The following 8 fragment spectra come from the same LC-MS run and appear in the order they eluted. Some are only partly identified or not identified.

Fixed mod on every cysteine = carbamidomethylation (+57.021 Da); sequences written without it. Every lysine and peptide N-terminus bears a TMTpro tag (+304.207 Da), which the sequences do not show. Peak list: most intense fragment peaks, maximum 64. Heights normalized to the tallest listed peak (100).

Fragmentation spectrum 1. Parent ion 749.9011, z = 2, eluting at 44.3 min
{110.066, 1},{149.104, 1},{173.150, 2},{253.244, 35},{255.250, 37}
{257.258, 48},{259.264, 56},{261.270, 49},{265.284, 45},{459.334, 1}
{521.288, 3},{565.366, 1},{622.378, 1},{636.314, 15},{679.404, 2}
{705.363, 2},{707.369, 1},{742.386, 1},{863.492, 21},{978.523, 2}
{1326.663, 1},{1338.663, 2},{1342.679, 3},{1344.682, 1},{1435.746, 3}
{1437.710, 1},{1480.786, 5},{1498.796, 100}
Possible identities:
#1 TDDPSGGNK, 0.85
Elemental formula: C50[13C]14H105N13[15N]4O23
Mass error: -2.9 ppm
Matched intensity: 33%
Bonds covered: 5 of 8
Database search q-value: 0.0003
Peptide ends: one end was not made by the enzyme
Peak assignments: b2 at 521.29 | y2 at 565.37 | y3 at 622.38 | b3 at 636.31 | y4 at 679.40 | y6 at 863.49 | y7 at 978.52 | parent at 1498.80

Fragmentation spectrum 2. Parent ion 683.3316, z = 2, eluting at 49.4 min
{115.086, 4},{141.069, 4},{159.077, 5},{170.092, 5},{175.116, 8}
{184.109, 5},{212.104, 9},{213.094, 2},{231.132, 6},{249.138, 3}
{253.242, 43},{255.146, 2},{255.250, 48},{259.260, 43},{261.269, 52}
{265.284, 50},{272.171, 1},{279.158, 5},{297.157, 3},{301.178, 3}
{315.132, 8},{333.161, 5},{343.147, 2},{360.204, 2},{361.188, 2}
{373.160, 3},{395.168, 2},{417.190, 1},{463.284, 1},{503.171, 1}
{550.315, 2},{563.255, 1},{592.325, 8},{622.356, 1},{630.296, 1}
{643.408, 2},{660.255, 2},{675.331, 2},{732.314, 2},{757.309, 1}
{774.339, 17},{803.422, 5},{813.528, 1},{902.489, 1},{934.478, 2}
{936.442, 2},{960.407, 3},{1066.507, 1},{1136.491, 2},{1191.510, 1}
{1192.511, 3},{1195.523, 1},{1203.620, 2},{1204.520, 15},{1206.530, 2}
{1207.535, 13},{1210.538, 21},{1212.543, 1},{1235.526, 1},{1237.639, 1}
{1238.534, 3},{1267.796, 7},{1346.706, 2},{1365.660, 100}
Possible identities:
#1 TGEPNMCPR, 0.90
Elemental formula: C49[13C]7H93N15[15N]2O18S2
Mass error: -1.1 ppm
Matched intensity: 27%
Bonds covered: 7 of 8
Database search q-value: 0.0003
Peptide ends: one end was not made by the enzyme
Peak assignments: y1 at 175.12 | y2-NH3 at 255.15 | y2 at 272.17 | b2 at 463.28 | b3 at 592.33 | y5-NH3 at 660.26 | y6-NH3 at 757.31 | y6 at 774.34 | b5 at 803.42 | b6 at 934.48 | y8 at 960.41 | parent at 1365.66

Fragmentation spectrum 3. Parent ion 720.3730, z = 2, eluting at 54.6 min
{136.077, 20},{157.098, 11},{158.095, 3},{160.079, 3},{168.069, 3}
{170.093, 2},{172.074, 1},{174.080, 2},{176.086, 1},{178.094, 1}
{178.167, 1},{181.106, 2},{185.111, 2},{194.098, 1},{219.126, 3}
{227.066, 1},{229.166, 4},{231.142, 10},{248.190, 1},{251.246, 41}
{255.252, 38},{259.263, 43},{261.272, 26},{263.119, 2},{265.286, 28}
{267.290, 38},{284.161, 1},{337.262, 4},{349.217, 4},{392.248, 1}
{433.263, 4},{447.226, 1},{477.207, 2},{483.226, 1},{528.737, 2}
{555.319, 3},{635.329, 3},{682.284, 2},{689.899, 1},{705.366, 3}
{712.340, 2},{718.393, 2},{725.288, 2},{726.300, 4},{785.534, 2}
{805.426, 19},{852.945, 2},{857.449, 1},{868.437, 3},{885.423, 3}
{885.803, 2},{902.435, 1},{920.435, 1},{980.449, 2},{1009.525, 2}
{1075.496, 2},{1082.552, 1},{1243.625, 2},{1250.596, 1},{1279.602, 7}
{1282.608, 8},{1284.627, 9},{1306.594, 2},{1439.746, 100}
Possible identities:
#1 SQDSYPVSPR, 0.55
Peak assignments: imm(Y) at 136.08 | y1-NH3 at 158.10 | b1 at 392.25 | y5 at 555.32 | b3 at 635.33 | y6 at 718.39 | y7 at 805.43 | b5 at 885.42 | y8-H2O at 902.44 | y8 at 920.44 | parent at 1439.75

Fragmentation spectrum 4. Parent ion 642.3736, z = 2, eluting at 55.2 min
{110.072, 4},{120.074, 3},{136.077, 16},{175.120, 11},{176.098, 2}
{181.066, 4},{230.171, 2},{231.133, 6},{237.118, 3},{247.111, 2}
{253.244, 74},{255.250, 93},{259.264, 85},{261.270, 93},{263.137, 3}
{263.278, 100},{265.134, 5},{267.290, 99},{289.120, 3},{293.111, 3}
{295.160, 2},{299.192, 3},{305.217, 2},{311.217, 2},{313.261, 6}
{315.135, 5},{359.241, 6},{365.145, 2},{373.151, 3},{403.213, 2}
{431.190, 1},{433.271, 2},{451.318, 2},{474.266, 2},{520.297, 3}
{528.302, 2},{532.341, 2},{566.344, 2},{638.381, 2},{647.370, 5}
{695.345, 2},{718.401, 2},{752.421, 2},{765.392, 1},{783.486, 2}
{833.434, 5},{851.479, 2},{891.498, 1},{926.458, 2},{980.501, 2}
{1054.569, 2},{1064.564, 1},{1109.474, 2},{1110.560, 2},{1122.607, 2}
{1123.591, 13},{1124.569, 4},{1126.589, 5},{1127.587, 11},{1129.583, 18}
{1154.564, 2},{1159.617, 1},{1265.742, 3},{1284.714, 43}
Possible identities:
#1 GAVDADK, 0.55
Peak assignments: tag ion at 305.22 | b2 at 433.27 | y1 at 451.32 | b3 at 532.34 | y2 at 566.34 | b4 at 647.37 | b5 at 718.40 | y4 at 752.42 | b6 at 833.43 | y5 at 851.48

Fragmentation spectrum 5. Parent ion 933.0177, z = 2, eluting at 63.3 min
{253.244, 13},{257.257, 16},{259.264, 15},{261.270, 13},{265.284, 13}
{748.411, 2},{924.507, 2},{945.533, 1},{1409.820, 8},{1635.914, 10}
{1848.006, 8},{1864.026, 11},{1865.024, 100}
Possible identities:
#1 TEAAATAGKPEPN, 0.90
Elemental formula: C68[13C]14H135N17[15N]4O27
Mass error: +1.1 ppm
Matched intensity: 58%
Bonds covered: 4 of 12
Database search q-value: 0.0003
Peptide ends: one end was not made by the enzyme
Peak assignments: b5 at 748.41 | parent-NH3++ at 924.51 | y6 at 945.53 | b9 at 1409.82 | b11 at 1635.91 | parent at 1865.02

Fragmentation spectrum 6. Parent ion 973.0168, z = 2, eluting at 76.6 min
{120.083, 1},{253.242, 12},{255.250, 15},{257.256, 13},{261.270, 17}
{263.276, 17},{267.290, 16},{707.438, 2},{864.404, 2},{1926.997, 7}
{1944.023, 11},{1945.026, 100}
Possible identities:
#1 SNNEDFQVGQAK, 0.60
Peak assignments: imm(F) at 120.08 | y4 at 707.44 | b5 at 864.40 | parent at 1945.03

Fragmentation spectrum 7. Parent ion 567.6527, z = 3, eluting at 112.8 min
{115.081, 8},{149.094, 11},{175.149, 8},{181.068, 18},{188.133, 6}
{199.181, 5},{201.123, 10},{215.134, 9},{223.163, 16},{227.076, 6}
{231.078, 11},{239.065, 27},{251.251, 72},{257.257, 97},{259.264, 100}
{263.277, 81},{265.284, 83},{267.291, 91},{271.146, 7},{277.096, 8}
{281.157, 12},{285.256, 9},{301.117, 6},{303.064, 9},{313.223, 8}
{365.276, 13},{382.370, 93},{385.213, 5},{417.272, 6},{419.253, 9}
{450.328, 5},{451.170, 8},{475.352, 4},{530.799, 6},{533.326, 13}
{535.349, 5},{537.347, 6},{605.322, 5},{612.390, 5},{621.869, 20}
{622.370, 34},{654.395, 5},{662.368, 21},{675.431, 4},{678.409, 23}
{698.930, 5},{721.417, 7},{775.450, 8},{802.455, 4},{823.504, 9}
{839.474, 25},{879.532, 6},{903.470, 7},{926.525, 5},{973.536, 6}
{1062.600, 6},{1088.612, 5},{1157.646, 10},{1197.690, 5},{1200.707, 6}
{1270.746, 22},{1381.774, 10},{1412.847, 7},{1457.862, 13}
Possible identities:
#1 DLEIERPILGQN, 0.50
Peak assignments: y3-NH3 at 301.12 | b6++ at 530.80 | b2 at 533.33 | b3 at 662.37 | b4 at 775.45 | b7 at 1157.65 | b8 at 1270.75

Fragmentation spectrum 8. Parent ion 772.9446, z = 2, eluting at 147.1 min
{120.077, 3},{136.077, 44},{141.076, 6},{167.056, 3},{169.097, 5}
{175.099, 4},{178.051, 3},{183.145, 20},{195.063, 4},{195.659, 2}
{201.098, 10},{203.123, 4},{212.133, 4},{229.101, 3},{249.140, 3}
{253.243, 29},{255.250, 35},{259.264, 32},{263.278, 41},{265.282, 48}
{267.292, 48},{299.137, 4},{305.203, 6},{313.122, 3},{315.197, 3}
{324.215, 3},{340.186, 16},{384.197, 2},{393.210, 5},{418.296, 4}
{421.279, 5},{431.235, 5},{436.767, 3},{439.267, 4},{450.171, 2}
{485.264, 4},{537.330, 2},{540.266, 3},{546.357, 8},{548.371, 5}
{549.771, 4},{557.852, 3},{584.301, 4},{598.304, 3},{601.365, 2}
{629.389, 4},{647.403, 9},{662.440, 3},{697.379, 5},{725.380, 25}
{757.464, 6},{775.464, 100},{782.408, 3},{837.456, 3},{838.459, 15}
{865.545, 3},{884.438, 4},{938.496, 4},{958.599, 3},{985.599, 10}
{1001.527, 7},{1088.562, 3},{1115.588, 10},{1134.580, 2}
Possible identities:
#1 LAGTQPLEVLEA, 0.35
Peak assignments: internal PLE at 340.19 | b1 at 418.30 | b3 at 546.36 | b4-H2O at 629.39 | b4 at 647.40 | b5 at 775.46 | b7 at 985.60

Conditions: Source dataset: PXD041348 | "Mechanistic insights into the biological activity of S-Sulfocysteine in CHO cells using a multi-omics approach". In terms of species, the sample is from Cricetulus griseus. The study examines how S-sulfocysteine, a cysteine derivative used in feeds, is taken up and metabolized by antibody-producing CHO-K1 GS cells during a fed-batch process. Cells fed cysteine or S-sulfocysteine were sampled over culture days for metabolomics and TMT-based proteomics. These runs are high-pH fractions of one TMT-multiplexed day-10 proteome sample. Conditions of this sample: run type: fraction series; strain: CHO-K1 GS; material: cells; extract: tryptic peptides, high pH reversed-phase fraction; fraction: fraction 2. The protease used was trypsin. Measured on timsTOF Pro.